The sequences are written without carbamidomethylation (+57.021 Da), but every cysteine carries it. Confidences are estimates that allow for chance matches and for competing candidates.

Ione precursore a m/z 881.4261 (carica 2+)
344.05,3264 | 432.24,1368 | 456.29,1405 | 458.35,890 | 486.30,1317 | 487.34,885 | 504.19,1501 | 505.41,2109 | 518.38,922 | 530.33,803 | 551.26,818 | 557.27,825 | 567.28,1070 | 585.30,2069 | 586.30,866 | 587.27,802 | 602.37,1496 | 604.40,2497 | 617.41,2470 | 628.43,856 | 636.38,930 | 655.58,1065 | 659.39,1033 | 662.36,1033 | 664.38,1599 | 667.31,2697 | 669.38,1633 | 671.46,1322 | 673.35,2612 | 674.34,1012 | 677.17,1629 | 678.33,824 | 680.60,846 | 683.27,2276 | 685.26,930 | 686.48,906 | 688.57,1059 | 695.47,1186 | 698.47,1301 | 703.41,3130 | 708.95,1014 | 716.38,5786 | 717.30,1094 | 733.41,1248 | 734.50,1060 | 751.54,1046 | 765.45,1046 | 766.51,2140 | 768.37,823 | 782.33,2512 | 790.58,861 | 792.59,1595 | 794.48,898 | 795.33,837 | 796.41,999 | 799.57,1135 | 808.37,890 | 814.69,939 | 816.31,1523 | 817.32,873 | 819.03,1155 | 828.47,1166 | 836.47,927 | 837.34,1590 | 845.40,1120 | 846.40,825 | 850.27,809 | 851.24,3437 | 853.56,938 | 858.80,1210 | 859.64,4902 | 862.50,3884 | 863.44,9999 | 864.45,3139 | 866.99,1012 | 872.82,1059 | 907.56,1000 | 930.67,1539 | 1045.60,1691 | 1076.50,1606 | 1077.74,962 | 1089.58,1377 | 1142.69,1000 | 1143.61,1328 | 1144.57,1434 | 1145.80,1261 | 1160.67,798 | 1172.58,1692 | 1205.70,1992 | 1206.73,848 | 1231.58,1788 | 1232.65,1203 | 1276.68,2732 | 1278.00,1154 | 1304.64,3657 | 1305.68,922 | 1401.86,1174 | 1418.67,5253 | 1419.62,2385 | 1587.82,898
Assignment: GLSDLACDAGEAGLSGIR
Chance of being right: 0.99
Other possibilities: nothing close
Formula: C71H120N22O28S
Backbone bonds with an ion: 10 of 17
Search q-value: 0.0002
Residues whose order the peaks leave open: G1-D4, G10-E11, G13-L14, S15-I17
Peaks accounted for:
- y4, 432.24
- y6, 602.37
- y7, 673.35
- y9, 859.64
- y10, 930.67
- y11, 1045.60
- y12, 1205.70
- y13, 1276.68
- y14++, 695.47
- b5, 486.30
- b6, 557.27
- b11, 1089.58
- b12, 1160.67
- b17, 1587.82
- a5, 458.35
- p-H2O++, 872.82
- y7 13C, 674.34
- y12 13C, 1206.73

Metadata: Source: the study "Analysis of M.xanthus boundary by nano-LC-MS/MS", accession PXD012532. The sample analysed here came from Myxococcus xanthus DK 1622. Experimental condition: strain: DK1622; material: colony cells from interaction zone; medium: CTT agar (1.5%); pairing: wild type with wild type (non-boundary); genotype: wild type. The proteins were cleaved with trypsin. Mass spectrometer: LTQ Orbitrap Velos. Fragmentation method: CID. Fragments were measured at unit resolution, so match them within 0.5 m/z.